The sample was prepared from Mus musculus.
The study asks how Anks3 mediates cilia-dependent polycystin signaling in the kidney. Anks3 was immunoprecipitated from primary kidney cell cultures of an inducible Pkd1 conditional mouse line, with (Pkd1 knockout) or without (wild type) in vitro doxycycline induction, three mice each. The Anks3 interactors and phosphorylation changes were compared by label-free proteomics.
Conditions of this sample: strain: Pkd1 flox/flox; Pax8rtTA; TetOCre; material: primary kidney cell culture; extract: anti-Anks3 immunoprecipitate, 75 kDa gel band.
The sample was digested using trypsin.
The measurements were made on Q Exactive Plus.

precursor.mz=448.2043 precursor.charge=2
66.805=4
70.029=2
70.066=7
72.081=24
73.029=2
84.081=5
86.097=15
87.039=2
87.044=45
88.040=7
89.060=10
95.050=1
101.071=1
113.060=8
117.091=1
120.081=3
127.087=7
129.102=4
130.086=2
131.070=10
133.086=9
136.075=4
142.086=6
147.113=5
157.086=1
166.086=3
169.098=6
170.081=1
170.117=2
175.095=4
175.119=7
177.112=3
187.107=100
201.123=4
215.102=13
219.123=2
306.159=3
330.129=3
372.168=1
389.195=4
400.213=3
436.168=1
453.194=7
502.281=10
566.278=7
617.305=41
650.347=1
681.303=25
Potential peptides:
#1 DVDIM[+15.9949]MR - fairly high, 95%
PTMs: oxidation on M5
Formula: C35H62N10O13S2
Calculated monoisotopic mass: 894.3939 Da
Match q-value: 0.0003
Species: Mus musculus
Observed mass: 894.394 Da
Order taken from the database: D1-V2
Marked peaks:
175.12 → y1 +R
306.16 → y2 +M
453.19 → y3 +M[+15.9949]
566.28 → y4 +I
681.30 → y5 +D
215.10 → b2 +DV
330.13 → b3 +D
389.20 → y3-CH4SO
436.17 → y3-NH3
502.28 → y4-CH4SO
617.31 → y5-CH4SO
88.04 → a1
187.11 → a2
72.08 → Imm-V
86.10 → Imm-L/I